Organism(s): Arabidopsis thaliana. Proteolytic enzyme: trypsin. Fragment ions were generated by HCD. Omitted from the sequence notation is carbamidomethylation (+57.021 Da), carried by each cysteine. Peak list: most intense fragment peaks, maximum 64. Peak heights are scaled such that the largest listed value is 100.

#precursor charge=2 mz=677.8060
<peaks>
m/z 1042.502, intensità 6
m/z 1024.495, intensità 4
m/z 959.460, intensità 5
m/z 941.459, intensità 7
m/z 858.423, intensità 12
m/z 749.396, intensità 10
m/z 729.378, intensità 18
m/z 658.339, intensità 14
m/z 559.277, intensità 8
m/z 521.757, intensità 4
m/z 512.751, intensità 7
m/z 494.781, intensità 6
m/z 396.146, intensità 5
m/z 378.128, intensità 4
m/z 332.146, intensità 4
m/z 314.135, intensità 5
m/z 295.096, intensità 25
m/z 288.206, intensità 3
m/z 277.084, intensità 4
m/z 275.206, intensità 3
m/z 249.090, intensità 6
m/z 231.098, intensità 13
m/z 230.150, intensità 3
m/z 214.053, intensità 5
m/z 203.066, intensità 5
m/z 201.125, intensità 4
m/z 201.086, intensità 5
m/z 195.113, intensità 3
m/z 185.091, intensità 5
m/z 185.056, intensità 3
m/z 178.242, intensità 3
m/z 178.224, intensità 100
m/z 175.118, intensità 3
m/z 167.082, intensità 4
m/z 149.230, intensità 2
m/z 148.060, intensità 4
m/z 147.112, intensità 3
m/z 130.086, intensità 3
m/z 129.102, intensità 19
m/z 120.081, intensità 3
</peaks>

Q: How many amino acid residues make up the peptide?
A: Number of residues: 12.

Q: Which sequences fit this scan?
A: KTEAEVAETTM[Oxidation]E, 99%

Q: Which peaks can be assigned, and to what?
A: y1+ at 148.060, b2+ at 230.150, y2-CH4SO+ at 231.098, y2-H2O+ at 277.084, y2+ at 295.096, y3-CH4SO+ at 332.146, y3-H2O+ at 378.128, y3+ at 396.146, b10-H2O++ at 521.757, b5+ at 559.277, b6+ at 658.339, b7+ at 729.378, b8+ at 858.423, b9-H2O+ at 941.459, b9+ at 959.460, b10-H2O+ at 1042.502